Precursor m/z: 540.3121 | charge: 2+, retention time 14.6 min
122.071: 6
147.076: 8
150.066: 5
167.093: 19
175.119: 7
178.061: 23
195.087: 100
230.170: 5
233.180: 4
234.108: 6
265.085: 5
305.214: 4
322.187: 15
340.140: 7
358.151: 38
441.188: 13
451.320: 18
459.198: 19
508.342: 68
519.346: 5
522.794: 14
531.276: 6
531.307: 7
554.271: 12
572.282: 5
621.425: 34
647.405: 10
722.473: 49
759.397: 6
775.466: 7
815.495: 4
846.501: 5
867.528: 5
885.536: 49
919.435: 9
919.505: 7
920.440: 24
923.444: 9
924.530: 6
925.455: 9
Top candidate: GHYTIGK(tmtpro)
Reliability: 0.98
Chemical formula: C43[13C]7H79N11[15N]2O13
Calculated mass: 1078.6096 Da
Measured neutral mass: 1078.610 Da
Fragment assignments:
167.093 a(2)
195.087 b(2)
305.214 tag ion
340.140 b(3)-H2O
358.151 b(3)
441.188 b(4)-H2O
451.320 y(1)
459.198 b(4)
508.342 y(2)
531.307 p-H2O++
554.271 b(5)-H2O
572.282 b(5)
621.425 y(3)
722.473 y(4)
867.528 y(5)-H2O
885.536 y(5)

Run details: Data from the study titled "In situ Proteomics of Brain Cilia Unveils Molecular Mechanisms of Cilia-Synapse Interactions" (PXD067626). The sample was taken from Mus musculus. Sample details: extract: streptavidin-enriched biotinylated proteins; fraction: fraction 4. The sample was digested using trypsin. Fragmentation method: HCD.